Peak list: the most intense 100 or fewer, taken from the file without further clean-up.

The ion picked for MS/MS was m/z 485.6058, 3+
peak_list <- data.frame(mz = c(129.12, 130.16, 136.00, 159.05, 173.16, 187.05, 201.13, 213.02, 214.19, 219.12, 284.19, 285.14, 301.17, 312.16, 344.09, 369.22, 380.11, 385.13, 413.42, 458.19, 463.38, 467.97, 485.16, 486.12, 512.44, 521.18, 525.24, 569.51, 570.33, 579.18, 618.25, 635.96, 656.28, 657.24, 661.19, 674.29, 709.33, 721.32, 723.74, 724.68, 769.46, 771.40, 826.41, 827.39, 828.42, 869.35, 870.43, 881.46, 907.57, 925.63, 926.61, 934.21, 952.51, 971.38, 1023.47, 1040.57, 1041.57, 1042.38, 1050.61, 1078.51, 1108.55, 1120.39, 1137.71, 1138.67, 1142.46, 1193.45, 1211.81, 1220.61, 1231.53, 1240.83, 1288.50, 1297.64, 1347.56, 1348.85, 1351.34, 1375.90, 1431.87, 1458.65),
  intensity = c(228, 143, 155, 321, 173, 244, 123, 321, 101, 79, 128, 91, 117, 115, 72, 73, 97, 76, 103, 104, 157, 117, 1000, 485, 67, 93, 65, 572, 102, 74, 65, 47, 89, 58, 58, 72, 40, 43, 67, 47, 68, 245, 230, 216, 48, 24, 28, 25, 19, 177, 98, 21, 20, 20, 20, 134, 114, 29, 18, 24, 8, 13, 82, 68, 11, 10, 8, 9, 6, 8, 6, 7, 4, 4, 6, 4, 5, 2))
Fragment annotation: 569.51 = y11²⁺, 159.05 = a2, 187.05 = b2, 826.41 = y8, 129.12 = y1-H2O, 925.63 = y9, 463.38 = y9²⁺, 1040.57 = y10, 284.19 = y3-NH3, 301.17 = y3, 926.61 = y9 iso1, 380.11 = y11³⁺, 521.18 = y10²⁺, 656.28 = y6, 1137.71 = y11, 385.13 = y7²⁺, 344.09 = b7²⁺, 769.46 = y7, 1138.67 = y11 iso1, 525.24 = y5-NH3, 1023.47 = y10-NH3, 907.57 = y9-H2O
Interpretation: VSMPDVGLNLKGPK
Est. probability: 0.99
Elemental formula: C64H111N17O19S; Calculated mass: 1453.7963 Da; Precursor mass error: -0.5 ppm; Backbone bonds with an ion: 8 of 13; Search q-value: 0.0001; Measured neutral mass: 1453.796 Da; Order not shown by the fragments: V1-S2, N9-K11, G12-K14

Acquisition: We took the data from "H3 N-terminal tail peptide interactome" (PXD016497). The origin of the sample is Xenopus laevis. Sample details: material: egg extract; extract: biotinylated H3.3 N-terminal tail peptide pull-down, streptavidin beads. The protease used was trypsin. Instrument: Orbitrap Fusion (fragmentation by HCD). Expect fragment mass errors of up to 0.5 m/z.